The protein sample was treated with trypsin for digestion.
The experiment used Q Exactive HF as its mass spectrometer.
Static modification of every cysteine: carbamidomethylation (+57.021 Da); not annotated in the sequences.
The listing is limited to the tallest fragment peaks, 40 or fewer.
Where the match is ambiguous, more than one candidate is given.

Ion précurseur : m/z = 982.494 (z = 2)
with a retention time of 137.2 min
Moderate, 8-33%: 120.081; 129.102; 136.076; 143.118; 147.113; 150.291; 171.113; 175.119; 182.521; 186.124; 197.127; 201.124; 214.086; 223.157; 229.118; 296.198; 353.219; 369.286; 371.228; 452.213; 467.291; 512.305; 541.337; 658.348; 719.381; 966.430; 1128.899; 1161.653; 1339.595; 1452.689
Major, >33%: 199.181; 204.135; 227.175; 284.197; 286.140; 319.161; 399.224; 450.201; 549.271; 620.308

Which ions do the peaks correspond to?
| m/z | ion |
|---|---|
| 147.113 | y(1) |
| 204.135 | y(2) |
| 319.161 | y(3) |
| 450.201 | y(4) |
| 549.271 | y(5) |
| 620.308 | y(6) |
| 719.381 | y(7) |
| 966.430 | y(9) |
| 1339.595 | y(13) |
| 1452.689 | y(14) |
| 227.175 | b(2) |
| 284.197 | b(3) |
| 512.305 | b(5) |
| 129.102 | y(1)-H2O |
| 186.124 | y(2)-H2O |
| 199.181 | a(2) |
| 143.118 | internal IG-CO |
| 171.113 | internal IG |
| 201.124 | internal ID-CO |
| 229.118 | internal ID |
| 286.140 | internal GID |
| 399.224 | internal IGID |

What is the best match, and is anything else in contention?
IIGIDLGTTNSCVAVMDGK
Chance of being right: 99%
Not ruled out: -

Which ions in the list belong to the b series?
b2, b3 and b5.